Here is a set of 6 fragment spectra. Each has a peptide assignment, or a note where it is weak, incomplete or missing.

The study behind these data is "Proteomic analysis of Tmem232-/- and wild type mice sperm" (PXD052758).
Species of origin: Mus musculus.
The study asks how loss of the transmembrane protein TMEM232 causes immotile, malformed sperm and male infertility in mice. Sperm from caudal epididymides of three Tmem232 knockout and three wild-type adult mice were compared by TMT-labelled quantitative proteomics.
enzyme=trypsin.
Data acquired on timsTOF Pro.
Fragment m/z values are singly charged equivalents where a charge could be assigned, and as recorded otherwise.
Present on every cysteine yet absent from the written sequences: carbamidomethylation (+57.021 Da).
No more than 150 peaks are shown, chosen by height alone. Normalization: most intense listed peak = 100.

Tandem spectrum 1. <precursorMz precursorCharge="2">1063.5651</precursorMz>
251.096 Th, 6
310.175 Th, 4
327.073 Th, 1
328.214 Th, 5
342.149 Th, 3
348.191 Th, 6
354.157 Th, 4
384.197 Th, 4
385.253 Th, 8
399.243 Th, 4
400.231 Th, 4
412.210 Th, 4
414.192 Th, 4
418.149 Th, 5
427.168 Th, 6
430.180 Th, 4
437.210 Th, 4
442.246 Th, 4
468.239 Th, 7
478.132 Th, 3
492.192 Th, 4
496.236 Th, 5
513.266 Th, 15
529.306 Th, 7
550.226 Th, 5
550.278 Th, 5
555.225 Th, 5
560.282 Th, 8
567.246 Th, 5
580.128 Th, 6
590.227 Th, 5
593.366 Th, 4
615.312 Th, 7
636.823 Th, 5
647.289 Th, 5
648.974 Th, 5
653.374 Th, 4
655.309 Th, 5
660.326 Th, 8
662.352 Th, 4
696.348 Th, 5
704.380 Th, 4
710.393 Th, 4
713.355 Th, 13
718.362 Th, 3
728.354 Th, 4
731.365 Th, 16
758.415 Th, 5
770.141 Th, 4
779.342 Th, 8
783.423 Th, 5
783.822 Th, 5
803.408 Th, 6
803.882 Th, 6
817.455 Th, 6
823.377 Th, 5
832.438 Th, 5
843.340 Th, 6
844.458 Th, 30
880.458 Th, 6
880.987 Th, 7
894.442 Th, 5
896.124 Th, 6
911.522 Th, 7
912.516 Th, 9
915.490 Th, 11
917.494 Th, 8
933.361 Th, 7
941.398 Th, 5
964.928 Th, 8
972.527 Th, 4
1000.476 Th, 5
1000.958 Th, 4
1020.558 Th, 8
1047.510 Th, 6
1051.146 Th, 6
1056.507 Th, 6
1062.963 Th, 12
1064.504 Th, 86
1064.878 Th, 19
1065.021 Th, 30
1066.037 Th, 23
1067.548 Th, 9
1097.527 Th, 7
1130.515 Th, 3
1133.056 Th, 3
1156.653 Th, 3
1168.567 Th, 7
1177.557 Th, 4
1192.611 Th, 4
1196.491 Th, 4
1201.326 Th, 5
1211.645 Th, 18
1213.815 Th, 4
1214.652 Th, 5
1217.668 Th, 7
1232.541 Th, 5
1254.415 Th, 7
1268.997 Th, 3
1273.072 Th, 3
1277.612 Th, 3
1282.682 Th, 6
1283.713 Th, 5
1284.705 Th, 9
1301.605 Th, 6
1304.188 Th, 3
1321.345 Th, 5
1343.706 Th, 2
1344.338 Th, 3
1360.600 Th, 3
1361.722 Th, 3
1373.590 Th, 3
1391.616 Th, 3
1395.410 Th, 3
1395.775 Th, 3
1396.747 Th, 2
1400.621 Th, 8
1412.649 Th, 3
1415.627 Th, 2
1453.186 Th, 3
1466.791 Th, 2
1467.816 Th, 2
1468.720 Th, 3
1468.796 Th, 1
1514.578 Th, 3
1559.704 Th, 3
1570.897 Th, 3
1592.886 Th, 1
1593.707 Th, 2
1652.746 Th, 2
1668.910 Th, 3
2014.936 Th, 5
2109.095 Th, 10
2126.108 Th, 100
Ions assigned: y(3) = 385.25, y(8) = 911.52, y(11) = 1211.65, y(12) = 1282.68, y(13) = 1395.78, y(14) = 1466.79, b(6) = 660.33, b(7) = 731.37, b(8) = 844.46, b(9) = 915.49, b(10) = 972.53, b(7)-H2O = 713.36, parent = 2126.11
Peptide matches:
#1 SPFQVTALAGDQPTVQTPLR: about even, 45%
Measured neutral mass: 2125.116 Da

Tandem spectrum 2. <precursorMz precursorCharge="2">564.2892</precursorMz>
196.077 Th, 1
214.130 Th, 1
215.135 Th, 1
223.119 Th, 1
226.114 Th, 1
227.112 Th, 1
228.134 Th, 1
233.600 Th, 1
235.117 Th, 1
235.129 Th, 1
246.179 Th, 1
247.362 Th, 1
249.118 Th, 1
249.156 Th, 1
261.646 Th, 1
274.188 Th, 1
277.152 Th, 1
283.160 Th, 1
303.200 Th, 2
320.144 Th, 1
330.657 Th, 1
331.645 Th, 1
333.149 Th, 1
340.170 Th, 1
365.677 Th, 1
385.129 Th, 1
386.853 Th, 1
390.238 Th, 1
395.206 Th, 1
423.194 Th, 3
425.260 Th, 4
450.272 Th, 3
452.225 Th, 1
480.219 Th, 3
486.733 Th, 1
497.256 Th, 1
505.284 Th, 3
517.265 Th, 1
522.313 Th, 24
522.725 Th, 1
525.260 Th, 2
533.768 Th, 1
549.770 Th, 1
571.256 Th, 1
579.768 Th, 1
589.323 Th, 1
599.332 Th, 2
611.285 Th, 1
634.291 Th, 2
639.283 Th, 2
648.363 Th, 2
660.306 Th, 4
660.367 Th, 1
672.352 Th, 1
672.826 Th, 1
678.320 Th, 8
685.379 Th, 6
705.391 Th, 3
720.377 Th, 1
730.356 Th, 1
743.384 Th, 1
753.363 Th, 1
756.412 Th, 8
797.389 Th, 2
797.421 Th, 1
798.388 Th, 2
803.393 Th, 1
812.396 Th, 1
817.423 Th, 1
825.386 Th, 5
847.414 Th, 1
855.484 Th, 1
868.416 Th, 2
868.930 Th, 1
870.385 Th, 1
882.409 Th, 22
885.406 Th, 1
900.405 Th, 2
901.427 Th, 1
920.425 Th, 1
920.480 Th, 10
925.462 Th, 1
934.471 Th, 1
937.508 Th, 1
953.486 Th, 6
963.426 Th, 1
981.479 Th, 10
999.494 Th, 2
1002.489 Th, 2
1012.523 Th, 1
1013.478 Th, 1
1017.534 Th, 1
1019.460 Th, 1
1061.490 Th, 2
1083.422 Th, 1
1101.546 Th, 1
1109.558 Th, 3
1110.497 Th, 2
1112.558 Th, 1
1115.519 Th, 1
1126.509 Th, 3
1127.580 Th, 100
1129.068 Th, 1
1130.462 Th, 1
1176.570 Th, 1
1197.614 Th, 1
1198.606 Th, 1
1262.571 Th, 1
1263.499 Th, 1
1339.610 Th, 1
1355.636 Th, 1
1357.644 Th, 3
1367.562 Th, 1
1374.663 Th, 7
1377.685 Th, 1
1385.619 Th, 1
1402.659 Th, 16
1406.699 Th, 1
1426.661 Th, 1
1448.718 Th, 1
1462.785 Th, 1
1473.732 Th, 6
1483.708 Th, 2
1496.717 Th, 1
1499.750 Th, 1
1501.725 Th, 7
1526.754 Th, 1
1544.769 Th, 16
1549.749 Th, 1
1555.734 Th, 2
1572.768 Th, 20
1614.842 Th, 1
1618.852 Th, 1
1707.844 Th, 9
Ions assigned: no assignments
Peptide matches: unknown
Measured neutral mass: 1126.564 Da

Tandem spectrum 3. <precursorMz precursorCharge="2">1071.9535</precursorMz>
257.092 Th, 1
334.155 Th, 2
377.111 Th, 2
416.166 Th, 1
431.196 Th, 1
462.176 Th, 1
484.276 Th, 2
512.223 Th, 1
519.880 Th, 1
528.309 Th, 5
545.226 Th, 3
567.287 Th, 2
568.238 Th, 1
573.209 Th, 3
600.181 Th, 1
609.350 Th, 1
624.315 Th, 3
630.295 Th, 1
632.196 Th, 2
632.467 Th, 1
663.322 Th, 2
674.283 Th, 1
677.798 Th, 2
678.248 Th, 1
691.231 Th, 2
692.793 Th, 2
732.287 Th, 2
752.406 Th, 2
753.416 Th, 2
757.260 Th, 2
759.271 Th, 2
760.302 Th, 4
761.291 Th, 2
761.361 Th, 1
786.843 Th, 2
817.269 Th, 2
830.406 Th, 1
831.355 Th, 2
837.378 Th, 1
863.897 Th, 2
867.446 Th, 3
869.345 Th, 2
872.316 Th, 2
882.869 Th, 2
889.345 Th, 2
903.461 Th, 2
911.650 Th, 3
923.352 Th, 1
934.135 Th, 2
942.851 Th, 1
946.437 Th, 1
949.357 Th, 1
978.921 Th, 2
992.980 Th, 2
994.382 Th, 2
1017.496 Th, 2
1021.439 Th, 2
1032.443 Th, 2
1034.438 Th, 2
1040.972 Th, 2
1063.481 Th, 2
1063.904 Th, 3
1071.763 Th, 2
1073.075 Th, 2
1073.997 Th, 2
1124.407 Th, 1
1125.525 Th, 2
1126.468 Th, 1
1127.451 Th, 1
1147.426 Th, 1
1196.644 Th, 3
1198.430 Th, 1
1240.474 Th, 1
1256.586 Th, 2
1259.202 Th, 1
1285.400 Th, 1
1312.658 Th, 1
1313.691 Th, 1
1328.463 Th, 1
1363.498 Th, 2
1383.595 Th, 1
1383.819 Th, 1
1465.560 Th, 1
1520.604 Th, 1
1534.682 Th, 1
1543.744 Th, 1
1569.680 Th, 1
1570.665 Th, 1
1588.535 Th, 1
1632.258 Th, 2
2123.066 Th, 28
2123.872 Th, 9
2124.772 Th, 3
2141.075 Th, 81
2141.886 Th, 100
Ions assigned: y(4) = 567.29, y(5) = 624.32, y(6) = 752.41, y(7) = 867.45, y(9) = 1125.53, y(11) = 1383.60, y(12) = 1569.68, b(5) = 573.21, y(16)-NH3++ = 1034.44, parent = 2141.89, y(6) isotope = 753.42
Peptide matches:
#1 GEQEEWEEEEDKGCFIK via the M+1 peak: highly likely, 85%
Molecular formula: C91H132N22O36S; From protein: Spermatogenesis associated 31 subfamily D, member 1B (Spata31d1b, E9QA57); Organism: Mus musculus; Measured neutral mass: 2141.892 Da (M+1 peak)

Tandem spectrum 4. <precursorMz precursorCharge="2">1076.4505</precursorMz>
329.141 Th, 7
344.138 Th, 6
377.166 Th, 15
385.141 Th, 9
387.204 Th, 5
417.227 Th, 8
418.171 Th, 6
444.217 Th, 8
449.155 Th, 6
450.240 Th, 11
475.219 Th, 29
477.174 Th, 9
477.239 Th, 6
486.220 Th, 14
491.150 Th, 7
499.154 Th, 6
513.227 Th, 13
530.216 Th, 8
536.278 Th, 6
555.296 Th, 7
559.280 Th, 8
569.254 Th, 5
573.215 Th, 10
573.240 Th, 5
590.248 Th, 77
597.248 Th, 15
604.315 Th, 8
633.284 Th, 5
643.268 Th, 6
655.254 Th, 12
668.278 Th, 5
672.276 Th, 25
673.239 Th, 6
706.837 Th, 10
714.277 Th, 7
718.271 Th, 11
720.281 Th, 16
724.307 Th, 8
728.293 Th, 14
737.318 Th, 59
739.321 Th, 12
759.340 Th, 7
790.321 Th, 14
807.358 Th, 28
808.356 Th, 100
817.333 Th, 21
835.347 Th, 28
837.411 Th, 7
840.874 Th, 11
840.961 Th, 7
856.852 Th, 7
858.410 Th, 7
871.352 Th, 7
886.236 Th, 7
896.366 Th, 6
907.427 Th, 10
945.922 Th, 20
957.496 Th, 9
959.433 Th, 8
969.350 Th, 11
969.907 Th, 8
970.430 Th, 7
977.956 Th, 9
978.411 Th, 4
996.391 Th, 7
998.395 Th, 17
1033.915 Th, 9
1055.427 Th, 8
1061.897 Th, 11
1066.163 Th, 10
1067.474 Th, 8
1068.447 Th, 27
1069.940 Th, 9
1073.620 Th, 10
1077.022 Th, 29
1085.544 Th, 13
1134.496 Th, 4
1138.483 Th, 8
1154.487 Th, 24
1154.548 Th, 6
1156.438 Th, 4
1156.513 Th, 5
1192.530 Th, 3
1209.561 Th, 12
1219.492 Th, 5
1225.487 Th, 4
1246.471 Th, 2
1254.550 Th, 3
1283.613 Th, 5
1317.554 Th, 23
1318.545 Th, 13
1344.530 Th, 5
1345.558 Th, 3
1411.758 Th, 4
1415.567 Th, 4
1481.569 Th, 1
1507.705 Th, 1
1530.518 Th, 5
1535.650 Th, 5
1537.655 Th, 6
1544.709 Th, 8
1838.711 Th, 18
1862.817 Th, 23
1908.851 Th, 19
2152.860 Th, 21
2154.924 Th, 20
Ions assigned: y(4) = 475.22, y(5) = 590.25, y(6) = 737.32, y(7) = 808.36, y(8) = 907.43, y(9) = 1067.47, y(10) = 1154.49, y(11) = 1317.55, y(13) = 1537.66, y(16) = 1838.71, b(7) = 672.28, b(8) = 835.35, b(9) = 998.40, b(12) = 1344.53, b(13) = 1415.57, y(5)-NH3 = 573.22, y(6)-NH3 = 720.28, b(6)-H2O = 597.25, b(8)-H2O = 817.33, internal SCVA = 418.17
Peptide matches:
#1 VDVEDGGYYSCVAFN[+0.9840]GQDR: almost certain, 98%
Molecular formula: C91H130N24O35S; From protein: Papilin (Papln, Q9EPX2); Organism: Mus musculus; Measured neutral mass: 2150.886 Da

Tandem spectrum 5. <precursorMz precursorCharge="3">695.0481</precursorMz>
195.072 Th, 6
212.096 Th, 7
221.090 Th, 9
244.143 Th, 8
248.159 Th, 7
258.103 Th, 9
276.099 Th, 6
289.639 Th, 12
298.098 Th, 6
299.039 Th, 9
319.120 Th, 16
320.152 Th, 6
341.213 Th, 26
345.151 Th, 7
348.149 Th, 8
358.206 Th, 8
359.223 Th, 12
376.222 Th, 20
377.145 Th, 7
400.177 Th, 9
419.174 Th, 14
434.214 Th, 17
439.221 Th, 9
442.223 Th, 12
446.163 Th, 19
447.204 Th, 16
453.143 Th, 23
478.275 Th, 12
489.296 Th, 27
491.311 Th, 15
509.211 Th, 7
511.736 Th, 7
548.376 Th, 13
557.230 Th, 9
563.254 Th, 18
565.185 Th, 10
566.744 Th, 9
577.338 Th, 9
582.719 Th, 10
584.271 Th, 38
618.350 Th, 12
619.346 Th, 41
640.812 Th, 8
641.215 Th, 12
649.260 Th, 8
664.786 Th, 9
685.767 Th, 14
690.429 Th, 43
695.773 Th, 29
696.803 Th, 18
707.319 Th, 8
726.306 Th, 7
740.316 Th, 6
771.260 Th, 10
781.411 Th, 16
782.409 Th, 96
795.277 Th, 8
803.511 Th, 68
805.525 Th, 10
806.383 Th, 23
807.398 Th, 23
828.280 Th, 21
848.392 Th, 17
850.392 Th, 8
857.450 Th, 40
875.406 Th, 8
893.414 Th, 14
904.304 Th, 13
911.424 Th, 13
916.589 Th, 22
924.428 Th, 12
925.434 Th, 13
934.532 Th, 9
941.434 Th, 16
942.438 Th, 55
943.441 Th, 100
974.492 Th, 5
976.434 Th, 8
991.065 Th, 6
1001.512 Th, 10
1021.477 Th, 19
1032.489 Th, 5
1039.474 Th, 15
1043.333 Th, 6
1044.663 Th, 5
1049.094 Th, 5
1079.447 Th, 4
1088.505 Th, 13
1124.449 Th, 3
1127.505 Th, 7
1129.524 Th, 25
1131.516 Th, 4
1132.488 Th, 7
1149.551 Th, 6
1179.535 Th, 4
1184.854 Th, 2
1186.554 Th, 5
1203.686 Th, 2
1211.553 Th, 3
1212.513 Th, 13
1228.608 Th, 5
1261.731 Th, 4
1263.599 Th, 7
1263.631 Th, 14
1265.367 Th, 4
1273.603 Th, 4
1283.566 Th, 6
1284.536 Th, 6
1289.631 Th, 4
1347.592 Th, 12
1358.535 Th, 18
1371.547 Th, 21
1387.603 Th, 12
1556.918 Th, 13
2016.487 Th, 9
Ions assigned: y(3) = 341.21, y(4) = 478.28, y(5) = 577.34, y(6) = 690.43, y(7) = 803.51, y(8) = 916.59, y(9) = 1044.66, y(14) = 1556.92, b(8) = 911.42, b(9) = 1039.47, b(10)++ = 584.27, b(11)++ = 640.81, b(4)-H2O = 509.21, b(6)-H2O = 707.32, b(7)-H2O = 806.38, b(8)-H2O = 893.41, b(8)-H2O++ = 447.20, b(9)-H2O = 1021.48, b(9)-NH3++ = 511.74, b(10)-H2O = 1149.55, b(11)-NH3 = 1263.60
Peptide matches:
#1 EPYHPTVSQQIIIVHPPK: almost certain, 99%
Molecular formula: C97H151N25O26; From protein: Leucine rich repeat containing 37 (Lrrc37, A2A9H6); Organism: Mus musculus; Measured neutral mass: 2082.122 Da

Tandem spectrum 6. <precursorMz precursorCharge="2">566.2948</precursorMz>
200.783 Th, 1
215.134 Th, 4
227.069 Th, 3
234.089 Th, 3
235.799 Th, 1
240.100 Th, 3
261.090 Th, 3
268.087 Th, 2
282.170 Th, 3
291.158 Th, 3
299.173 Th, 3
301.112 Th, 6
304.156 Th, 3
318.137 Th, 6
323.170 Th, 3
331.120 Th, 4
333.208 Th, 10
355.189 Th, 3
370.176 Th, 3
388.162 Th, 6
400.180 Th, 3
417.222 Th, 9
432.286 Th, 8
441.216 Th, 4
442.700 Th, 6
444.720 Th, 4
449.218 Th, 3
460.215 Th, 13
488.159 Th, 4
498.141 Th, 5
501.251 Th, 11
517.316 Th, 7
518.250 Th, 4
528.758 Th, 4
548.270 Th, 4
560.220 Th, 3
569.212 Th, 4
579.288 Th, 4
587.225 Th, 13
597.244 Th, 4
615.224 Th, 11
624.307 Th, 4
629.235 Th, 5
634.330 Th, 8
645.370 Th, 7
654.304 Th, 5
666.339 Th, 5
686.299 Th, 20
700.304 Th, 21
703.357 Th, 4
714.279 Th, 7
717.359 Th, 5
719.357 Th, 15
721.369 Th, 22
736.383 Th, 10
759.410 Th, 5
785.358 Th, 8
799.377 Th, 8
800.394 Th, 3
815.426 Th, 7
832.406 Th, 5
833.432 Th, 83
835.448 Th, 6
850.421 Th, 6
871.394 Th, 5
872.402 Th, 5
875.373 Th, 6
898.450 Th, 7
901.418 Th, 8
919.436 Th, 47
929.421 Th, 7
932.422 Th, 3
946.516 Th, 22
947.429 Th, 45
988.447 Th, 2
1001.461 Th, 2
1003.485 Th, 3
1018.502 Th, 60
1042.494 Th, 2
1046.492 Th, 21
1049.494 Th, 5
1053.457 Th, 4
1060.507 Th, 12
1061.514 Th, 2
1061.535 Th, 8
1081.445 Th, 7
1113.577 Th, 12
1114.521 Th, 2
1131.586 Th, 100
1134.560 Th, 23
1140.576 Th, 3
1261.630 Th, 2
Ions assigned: y(3) = 333.21, y(4) = 432.29, y(6) = 634.33, y(7) = 721.37, y(8) = 850.42, y(9) = 919.44, y(9)++ = 460.22, y(10) = 1018.50, b(7) = 700.30, b(8) = 799.38, b(9) = 898.45, y(7)-H2O = 703.36, y(8)-H2O = 832.41, y(9)-H2O = 901.42, y(10)-NH3 = 1001.46, y(10)-NH3++ = 501.25, parent = 1131.59
Peptide matches:
#1 LVS[-18.0106]ESSDVVSK: more likely than not, 80%
#2 LVSE[-18.0106]SSDVVSK: less likely, 10%
From protein: Keratin, type II cytoskeletal 8 (Krt8, P11679); Organism: Mus musculus; Measured neutral mass: 1130.575 Da